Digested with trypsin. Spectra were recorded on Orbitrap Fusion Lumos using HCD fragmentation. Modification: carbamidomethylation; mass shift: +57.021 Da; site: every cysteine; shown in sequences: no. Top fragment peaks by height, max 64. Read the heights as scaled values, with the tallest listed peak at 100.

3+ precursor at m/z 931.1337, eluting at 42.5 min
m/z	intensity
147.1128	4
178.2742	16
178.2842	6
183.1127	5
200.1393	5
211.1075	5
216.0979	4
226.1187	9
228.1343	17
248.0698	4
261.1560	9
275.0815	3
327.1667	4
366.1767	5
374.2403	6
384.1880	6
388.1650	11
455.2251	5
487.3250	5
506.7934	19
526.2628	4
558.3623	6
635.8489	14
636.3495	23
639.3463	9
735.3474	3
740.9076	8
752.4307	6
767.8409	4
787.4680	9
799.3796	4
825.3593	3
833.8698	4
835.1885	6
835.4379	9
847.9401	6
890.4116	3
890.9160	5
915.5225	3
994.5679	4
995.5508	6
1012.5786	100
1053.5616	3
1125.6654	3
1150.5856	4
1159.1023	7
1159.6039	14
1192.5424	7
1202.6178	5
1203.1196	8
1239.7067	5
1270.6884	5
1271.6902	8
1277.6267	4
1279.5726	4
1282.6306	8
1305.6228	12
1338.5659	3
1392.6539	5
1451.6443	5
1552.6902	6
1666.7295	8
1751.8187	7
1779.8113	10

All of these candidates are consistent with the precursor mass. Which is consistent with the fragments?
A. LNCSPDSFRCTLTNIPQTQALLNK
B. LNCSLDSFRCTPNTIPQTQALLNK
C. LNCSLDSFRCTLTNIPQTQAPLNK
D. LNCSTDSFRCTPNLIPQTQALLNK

Answer A: LNCSPDSFRCTLTNIPQTQALLNK.

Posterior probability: 99%
Annotated peaks: {"y1": 147.1128, "a2": 200.1393, "b2-NH3": 211.1075, "int. TN": 216.0979, "int. PQ": 226.1187, "b2": 228.1343, "int. CS": 248.0698, "y2": 261.1560, "int. NC": 275.0815, "int. PQT": 327.1667, "y3": 374.2403, "b3": 388.1650, "int. PQTQ": 455.2251, "y4": 487.3250, "y9++": 506.7934, "int. PQTQA": 526.2628, "y5": 558.3623, "int. PQTQAL": 639.3463, "b13-H2O++": 767.8409, "y7": 787.4680, "b14-NH3++": 825.3593, "b14++": 833.8698, "b15++": 890.4116, "b15++ 13C": 890.9160, "y8": 915.5225, "y9-H2O": 994.5679, "y9-NH3": 995.5508, "y9": 1012.5786, "y10": 1125.6654, "y20-NH3++": 1150.5856, "y20++": 1159.1023, "y20++ 13C": 1159.6039, "y21++": 1202.6178, "y21++ 13C": 1203.1196, "y11": 1239.7067, "y22++": 1282.6306, "b11": 1338.5659, "b12": 1451.6443, "b13": 1552.6902, "b14": 1666.7295, "a15": 1751.8187, "b15": 1779.8113}